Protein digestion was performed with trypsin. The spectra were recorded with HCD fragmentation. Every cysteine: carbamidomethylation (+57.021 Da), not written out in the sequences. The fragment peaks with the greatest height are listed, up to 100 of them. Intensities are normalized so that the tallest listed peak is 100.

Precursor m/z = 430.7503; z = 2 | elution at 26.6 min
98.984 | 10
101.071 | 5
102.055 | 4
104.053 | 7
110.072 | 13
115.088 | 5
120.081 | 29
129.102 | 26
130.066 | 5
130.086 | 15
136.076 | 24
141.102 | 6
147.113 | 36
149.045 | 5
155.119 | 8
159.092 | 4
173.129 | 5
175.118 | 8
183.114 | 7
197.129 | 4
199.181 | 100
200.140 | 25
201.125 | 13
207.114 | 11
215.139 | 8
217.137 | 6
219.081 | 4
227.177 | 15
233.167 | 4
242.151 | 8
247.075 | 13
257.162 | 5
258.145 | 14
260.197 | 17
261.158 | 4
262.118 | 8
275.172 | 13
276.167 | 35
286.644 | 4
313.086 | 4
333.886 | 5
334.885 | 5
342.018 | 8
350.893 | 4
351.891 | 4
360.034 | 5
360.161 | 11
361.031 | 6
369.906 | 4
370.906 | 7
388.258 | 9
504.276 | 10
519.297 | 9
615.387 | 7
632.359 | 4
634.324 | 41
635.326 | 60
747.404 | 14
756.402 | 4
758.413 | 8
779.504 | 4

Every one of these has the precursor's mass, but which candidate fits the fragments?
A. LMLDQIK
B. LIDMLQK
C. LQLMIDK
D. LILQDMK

B - LIDMLQK. Compare the matched b and y ions: 4 for A, 7 for B, 3 for C and 4 for D.

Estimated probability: 0.99
Peak labels: 147.113 = y_1; 275.172 = y_2; 388.258 = y_3; 519.297 = y_4; 634.324 = y_5; 747.404 = y_6; 227.177 = b_2; 129.102 = y_1-H2O; 130.086 = y_1-NH3; 257.162 = y_2-H2O; 258.145 = y_2-NH3; 199.181 = a_2; 360.161 = int. IDM; 101.071 = immonium Q; 104.053 = immonium M